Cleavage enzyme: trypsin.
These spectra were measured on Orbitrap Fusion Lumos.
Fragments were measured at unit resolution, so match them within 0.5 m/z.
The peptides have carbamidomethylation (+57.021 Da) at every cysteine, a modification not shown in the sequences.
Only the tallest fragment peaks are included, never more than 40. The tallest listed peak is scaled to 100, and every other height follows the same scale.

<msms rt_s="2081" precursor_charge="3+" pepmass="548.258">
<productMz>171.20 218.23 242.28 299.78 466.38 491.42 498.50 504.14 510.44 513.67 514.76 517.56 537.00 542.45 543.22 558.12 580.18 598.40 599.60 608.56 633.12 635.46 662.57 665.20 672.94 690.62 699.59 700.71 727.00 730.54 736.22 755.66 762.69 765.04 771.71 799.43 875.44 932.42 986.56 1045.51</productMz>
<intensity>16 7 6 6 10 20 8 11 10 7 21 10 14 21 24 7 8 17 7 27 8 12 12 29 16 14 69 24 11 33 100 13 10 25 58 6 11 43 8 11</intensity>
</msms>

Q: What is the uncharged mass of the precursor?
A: 1641.752 Da, the result of (m/z minus 1.00728) times 3.

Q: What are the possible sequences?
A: NMKSHLGNVREQDD
Estimated confidence: confident, 99%

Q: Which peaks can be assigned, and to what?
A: 218.23 a2, 299.78 b5^2+, 491.42 b9^2+, 504.14 b13^3+, 510.44 y13^3+, 542.45 precursor-H2O^3+, 580.18 b5-H2O, 598.40 b5, 635.46 y11^2+, 690.62 y12-H2O^2+, 699.59 y12^2+, 755.66 b13^2+, 765.04 y13^2+, 875.44 y7, 932.42 y8, 1045.51 y9

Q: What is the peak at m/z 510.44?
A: It is y13^3+ at m/z 510.44: the last 13 residues (MKSHLGNVREQDD), charge 3+.

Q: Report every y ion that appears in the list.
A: y7, y8, y9, y11, y12 and y13.

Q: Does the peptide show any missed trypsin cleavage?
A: 2 missed, following K3 and R10.

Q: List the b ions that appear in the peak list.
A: b5, b9 and b13.